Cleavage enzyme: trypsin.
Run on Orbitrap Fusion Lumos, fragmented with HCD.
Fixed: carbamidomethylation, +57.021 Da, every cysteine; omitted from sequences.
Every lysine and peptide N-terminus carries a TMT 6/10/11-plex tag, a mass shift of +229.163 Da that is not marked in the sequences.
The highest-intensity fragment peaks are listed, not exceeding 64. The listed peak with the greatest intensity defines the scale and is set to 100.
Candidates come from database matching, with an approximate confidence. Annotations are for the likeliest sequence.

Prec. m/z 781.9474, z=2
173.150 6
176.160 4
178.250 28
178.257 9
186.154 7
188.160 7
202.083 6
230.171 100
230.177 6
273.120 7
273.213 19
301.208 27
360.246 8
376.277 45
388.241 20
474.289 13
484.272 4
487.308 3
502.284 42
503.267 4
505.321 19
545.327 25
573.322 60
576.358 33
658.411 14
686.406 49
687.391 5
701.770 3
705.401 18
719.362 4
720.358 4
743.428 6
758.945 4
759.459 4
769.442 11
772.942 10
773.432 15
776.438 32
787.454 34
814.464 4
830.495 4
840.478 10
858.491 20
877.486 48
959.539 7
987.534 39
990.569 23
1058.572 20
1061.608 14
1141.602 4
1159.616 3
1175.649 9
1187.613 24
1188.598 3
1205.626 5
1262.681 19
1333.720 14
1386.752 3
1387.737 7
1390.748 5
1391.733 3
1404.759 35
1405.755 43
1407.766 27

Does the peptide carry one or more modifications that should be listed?
No, there is none to report.

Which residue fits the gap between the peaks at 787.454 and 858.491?
The spacing comes out at 71.037. That corresponds to alanine (A), residue mass 71.037.

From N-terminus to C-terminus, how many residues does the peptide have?
11 residues long.

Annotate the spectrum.
376.277 y1 +K, 505.321 y2 +E, 576.358 y3 +A, 705.401 y4 +E, 776.438 y5 +A, 877.486 y6 +T, 990.569 y7 +L, 1061.608 y8 +A, 1175.649 y9 +N, 1262.681 y10 +S, 301.208 b1 +A, 388.241 b2 +S, 502.284 b3 +N, 573.322 b4 +A, 686.406 b5 +L, 787.454 b6 +T, 858.491 b7 +A, 987.534 b8 +E, 1058.572 b9 +A, 1187.613 b10 +E, 487.308 y2-H2O, 687.391 y4-H2O, 484.272 b3-H2O, 769.442 b6-H2O, 840.478 b7-H2O, 273.213 a1, 360.246 a2, 474.289 a3, 545.327 a4, 658.411 a5, 759.459 a6, 830.495 a7, 959.539 a8, 1159.616 a10, 772.942 precursor-H2O++, 773.432 precursor-NH3++, 202.083 SN internal, 273.120 SNA internal, 230.171 tag ion

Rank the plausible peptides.
ASNALTAEAEK (99%)

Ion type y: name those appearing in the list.
y1, y2, y3, y4, y5, y6, y7, y8, y9 and y10.

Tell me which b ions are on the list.
b1, b2, b3, b4, b5, b6, b7, b8, b9 and b10.

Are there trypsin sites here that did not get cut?
No, none.